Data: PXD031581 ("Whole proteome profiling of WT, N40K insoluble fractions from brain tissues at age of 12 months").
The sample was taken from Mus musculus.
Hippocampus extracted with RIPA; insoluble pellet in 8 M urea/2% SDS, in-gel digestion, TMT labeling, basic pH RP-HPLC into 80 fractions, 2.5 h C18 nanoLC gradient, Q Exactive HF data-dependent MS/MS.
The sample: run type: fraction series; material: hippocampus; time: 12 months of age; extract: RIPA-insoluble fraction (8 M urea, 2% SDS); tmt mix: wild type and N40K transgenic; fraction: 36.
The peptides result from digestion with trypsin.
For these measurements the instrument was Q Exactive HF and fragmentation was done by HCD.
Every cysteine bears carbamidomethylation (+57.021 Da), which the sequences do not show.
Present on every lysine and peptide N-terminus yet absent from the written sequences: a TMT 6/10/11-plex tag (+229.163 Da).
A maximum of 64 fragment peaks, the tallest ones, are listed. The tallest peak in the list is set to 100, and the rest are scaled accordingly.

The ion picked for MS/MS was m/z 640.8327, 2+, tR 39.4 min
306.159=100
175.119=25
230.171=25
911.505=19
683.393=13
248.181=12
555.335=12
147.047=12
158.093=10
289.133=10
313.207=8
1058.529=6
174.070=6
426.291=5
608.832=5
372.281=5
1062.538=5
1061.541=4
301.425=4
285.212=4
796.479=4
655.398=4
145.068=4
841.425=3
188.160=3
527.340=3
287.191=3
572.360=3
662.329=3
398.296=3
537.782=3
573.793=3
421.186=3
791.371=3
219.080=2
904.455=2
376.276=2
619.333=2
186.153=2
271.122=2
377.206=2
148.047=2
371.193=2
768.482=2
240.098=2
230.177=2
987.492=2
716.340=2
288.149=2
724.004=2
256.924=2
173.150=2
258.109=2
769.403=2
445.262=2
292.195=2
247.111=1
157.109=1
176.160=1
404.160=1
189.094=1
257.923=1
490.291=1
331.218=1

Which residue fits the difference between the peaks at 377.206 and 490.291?
The gap comes to 113.085. The residue that fits is leucine or isoleucine (L/I), residue mass 113.084.

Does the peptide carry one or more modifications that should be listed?
Yes, as follows: oxidation on M1.

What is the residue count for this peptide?
8 amino acid residues.

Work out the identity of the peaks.
157.109 = y1-H2O; 158.093 = y1-NH3; 175.119 = y1; 230.171 = cleaved tag; 240.098 = internal EQ-H2O; 258.109 = internal EQ; 288.149 = y2-H2O; 289.133 = y2-NH3; 306.159 = y2; 371.193 = internal LEQ; 377.206 = b1; 404.160 = y3-NH3; 421.186 = y3; 426.291 = b2-CH4SO; 490.291 = b2; 555.335 = b3-CH4SO; 608.832 = prec-CH4SO^2; 619.333 = b3; 662.329 = y5; 683.393 = b4-CH4SO; 791.371 = y6; 796.479 = b5-CH4SO; 904.455 = y7; 911.505 = b6-CH4SO

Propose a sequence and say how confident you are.
M[+15.9949]LEQLDMR [high, 99%]

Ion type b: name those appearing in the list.
b1, b2 and b3.

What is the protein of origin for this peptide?
ATP-dependent RNA helicase DDX39A (Ddx39a, Q8VDW0), residues 200 to 207; it is shared, with other genes numbering 1.

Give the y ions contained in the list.
y1, y2, y3, y5, y6 and y7.